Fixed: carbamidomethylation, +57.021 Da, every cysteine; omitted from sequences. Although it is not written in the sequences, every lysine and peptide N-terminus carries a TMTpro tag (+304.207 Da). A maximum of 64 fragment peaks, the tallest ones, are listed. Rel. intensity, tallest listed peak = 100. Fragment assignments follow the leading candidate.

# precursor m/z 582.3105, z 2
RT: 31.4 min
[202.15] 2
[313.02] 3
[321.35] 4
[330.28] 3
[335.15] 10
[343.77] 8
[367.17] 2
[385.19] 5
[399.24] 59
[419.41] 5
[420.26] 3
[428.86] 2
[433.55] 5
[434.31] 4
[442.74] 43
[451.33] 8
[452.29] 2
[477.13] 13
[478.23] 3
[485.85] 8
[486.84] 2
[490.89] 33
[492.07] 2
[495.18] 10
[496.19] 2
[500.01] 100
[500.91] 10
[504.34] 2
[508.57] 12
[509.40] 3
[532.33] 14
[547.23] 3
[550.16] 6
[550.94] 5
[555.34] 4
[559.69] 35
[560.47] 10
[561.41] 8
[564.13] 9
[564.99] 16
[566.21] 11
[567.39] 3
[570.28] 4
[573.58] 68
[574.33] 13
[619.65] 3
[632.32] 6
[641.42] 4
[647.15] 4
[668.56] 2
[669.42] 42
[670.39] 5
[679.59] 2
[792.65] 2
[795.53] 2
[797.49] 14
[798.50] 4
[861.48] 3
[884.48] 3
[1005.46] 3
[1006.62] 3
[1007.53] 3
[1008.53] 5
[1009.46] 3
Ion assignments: {"y3": 367.17, "b4++": 399.24, "b1": 419.41, "b5++": 442.74, "y4-H2O": 477.13, "y4": 495.18, "y4 13C": 496.19, "b6++": 500.01, "a2": 504.34, "b2": 532.33, "precursor-H2O++": 573.58, "y5": 632.32, "a3": 641.42, "b3": 669.42, "b3 13C": 670.39, "b4": 797.49, "b4 13C": 798.50, "b5": 884.48}
Proposed peptides:
* NLHQSNF: 0.99
Mods: only the fixed ones | Matched intensity: 58% | Cleavages seen: 6 of 6 | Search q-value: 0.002 | Termini: one end was not made by the enzyme

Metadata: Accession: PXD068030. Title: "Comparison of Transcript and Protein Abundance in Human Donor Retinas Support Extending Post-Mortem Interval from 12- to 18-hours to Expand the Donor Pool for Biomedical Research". The sample comes from Homo sapiens. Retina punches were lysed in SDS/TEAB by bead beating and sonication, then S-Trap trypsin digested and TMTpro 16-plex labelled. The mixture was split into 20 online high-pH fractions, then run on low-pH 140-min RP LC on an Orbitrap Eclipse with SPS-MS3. Sample details: material: retina (macular punch inferior to fovea); mixed in multiplex: post-mortem interval 12 h and 18 h, 7 donors; fraction: high pH fraction 21% acetonitrile. The enzyme used for digestion was trypsin. Instrument and fragmentation method: Orbitrap Eclipse, CID. Fragment tolerance: 0.5 m/z.